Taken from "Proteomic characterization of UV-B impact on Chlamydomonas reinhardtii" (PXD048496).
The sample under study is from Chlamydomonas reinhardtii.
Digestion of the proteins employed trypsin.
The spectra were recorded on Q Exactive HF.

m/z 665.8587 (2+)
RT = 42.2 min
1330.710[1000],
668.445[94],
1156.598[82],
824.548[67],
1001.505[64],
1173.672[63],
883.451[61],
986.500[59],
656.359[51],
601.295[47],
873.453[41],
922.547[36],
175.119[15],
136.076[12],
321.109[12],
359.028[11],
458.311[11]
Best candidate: [Formyl]-EYADRPLLLGR - highly likely
Monoisotopic mass: 1329.7041 Da | Matched intensity: 84% | Bond coverage: 7 of 10 | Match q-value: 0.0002 | From protein: peptidylprolyl isomerase (CHLRE_03g189800v5, A8IRU6) | Organism: Chlamydomonas reinhardtii | Observed mass: 1329.703 Da | Order taken from the database: A3-D4, P6-L7, L9-G10
What each peak is:
imm(Y) 136.076
y1 175.119
b2 321.109
y4 458.311
y6 668.445
y7 824.548
y8-NH3 922.547
b8 986.500
b10 1156.598
y10 1173.672
p 1330.710